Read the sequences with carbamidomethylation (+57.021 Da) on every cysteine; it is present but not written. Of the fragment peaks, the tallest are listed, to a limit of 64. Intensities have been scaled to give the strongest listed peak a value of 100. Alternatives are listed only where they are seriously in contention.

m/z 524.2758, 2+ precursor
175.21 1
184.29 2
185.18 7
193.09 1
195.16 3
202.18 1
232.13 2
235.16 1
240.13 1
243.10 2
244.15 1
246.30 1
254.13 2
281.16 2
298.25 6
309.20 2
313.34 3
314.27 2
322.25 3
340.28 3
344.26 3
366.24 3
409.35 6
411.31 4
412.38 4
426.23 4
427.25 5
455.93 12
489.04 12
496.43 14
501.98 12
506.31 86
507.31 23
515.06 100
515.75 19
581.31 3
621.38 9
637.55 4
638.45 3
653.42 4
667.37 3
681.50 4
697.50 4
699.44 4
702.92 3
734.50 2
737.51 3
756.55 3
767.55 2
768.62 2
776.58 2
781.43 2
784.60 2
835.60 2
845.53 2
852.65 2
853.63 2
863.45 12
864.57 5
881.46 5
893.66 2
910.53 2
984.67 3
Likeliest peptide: R[+10.0083]NNPELER[+10.0083], 99%
Error: -0.1 ppm; From protein: Uncharacterized protein (NWMN_1820, A0A0H3KHI4); Position in protein: 68-75; Organism: Staphylococcus aureus; Residues whose order the peaks leave open: P4-E5
Marked peaks: y1 (185.18) | b2 (281.16) | y3-H2O (409.35) | y3 (427.25) | parent-H2O++ (515.06) | b5 (621.38) | y5 (653.42) | b6 (734.50) | b7-H2O (845.53) | b7 (863.45) | b7 M+1 (864.57) | y7 (881.46)

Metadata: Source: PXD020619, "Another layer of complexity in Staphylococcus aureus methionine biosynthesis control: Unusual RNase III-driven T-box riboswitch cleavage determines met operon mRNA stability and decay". Origin (species): Staphylococcus aureus subsp. aureus str. Newman. Experimental condition: strain: Newman; material: cells; medium: chemically defined medium without methionine; treatment: methionine addition after methionine deprivation; dose: 10 mM methionine. Enzyme: trypsin. The fragment scans are low resolution (about ±0.5 m/z).